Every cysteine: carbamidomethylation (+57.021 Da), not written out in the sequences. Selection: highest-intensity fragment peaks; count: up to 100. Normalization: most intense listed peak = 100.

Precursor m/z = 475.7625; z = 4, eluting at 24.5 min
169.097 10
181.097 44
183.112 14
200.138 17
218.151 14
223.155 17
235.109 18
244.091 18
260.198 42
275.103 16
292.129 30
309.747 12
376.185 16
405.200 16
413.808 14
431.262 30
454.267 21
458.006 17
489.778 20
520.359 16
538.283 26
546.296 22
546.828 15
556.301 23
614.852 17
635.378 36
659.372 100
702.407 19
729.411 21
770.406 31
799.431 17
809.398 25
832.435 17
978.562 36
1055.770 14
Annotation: 260.20 y2 | 635.38 y5 | 454.27 y8++ | 978.56 y9 | 614.85 y11++ | 729.41 y13++ | 458.01 y16++++ | 200.14 b2 | 809.40 b7 | 405.20 b7++ | 183.11 b2-NH3 | 376.19 DFI internal
Top candidate: AKNETQHIASGKDFILK
Posterior probability: 0.99
PTMs: none; Intensity explained: 34%; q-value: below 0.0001; From protein: Ribosome biogenesis protein RLP7 (RLP7, P40693); Protein positions: 86-102; Protein's organism: Saccharomyces cerevisiae

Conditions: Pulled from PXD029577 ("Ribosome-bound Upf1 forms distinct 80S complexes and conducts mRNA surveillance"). The sample comes from Saccharomyces cerevisiae. The sample: method: Orbitrap Fusion Lumos, C-terminal FLAG tag dataset. Enzyme used for proteolysis: trypsin.